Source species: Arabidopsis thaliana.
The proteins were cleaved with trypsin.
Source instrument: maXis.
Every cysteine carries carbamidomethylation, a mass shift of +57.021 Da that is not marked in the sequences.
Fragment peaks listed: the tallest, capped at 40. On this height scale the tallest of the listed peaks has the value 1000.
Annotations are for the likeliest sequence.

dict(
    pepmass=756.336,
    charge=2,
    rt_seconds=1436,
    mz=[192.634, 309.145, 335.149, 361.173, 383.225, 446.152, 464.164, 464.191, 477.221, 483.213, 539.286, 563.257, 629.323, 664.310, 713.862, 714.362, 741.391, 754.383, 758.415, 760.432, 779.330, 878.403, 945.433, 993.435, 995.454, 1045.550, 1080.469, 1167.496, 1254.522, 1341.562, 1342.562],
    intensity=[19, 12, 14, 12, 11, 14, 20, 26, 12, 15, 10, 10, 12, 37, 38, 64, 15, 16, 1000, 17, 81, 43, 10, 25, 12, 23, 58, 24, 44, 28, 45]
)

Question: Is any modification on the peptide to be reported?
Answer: No modification to report.

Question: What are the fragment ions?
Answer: y2 +CR (335.149); y3 +E (464.191); y4 +V (563.257); y5 +T (664.310); y6 +D (779.330); y7 +V (878.403); y8 +D (993.435); y9 +S (1080.469); y10 +S (1167.496); y11 +S (1254.522); y12 +S (1341.562); VSSS internal (361.173); y12+i (1342.562)

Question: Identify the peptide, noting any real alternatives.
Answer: AVSSSSDVDTVECR
ID confidence: very strong, 99%